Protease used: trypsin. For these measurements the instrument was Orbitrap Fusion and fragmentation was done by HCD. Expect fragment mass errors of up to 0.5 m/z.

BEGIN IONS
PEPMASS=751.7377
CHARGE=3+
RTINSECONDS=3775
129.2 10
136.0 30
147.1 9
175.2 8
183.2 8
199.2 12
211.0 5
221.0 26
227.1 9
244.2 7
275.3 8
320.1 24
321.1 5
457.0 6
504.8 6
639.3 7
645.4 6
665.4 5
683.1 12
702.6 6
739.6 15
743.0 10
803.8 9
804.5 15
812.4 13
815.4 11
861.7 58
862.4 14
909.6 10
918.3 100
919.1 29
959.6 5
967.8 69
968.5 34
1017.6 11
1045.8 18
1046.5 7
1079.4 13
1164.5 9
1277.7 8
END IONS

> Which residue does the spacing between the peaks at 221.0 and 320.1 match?
For a gap of 99.1, the match is valine (V), with residue mass 99.1.

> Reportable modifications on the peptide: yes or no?
No modifications to list.

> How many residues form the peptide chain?
Residues: 20.

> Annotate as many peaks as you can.
136.0 [imm Y]; 175.2 [y1]; 221.0 [b2]; 320.1 [b3]; 645.4 [y17^3+]; 683.1 [y12^2+]; 739.6 [y13^2+]; 803.8 [y14^2+]; 812.4 [y7]; 861.7 [y15^2+]; 918.3 [y16^2+]; 967.8 [y17^2+]; 1017.6 [y18^2+ or a9]; 1045.8 [y19^2+]

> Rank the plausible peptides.
YGVVLDEIRPNANPELQAVR
Est. probability: 99%

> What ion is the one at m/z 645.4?
The ion observed at m/z 645.4 is y17^3+. It represents the last 17 residues (VLDEIRPNANPELQAVR), charge 3+.

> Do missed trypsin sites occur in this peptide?
No missed cleavages.

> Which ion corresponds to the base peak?
The annotation at m/z 918.3 is y16^2+, which stands for the last 16 residues (LDEIRPNANPELQAVR), charge 2+.